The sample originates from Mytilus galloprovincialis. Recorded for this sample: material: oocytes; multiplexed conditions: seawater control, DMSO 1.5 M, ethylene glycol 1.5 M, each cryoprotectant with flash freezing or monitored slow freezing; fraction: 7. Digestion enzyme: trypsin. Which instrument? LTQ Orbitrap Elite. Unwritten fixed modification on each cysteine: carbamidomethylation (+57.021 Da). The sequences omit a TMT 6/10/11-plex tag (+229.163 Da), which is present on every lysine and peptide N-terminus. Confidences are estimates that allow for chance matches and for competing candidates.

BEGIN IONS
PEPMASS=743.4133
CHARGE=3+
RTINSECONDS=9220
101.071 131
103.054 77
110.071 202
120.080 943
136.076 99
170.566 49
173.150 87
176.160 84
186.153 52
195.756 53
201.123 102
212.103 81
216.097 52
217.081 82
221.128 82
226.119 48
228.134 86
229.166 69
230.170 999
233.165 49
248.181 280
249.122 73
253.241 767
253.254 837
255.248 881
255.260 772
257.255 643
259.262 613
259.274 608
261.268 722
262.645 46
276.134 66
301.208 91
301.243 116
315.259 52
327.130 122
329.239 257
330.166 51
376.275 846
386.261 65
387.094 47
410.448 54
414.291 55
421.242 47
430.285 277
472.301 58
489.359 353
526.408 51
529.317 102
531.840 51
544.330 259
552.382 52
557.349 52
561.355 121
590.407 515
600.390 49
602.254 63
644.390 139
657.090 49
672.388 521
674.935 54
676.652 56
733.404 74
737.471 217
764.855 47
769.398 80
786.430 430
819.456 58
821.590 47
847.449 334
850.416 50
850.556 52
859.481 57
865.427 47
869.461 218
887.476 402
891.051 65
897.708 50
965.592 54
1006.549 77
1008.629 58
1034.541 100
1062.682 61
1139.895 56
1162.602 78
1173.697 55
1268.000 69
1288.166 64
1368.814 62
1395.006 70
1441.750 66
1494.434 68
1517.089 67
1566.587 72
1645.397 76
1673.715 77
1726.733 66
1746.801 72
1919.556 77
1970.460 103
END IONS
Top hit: VTNQNTFQTDLFTLK (near certain)
Calculated mass: 2227.2254 Da
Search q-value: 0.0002
Source protein: ZP domain-containing protein (MGAL_10B063620, A0A8B6BRI8)
Species: Mytilus galloprovincialis
Order not fixed by the main ion series: none
Fragment annotation:
230.170: intact tag
120.080: Imm-F
376.275: y1
672.388: b4
590.407: y3
786.430: b5
887.476: b6
489.359: y2
430.285: b2
544.330: b3
329.239: b1
869.461: b6-H2O
737.471: y4
644.390: a4
101.071: Imm-Q
301.243: a1
1034.541: b7
769.398: b5-NH3
1162.602: b8
1006.549: a7
859.481: a6
965.592: y6
850.556: y5
330.166: internal-TDL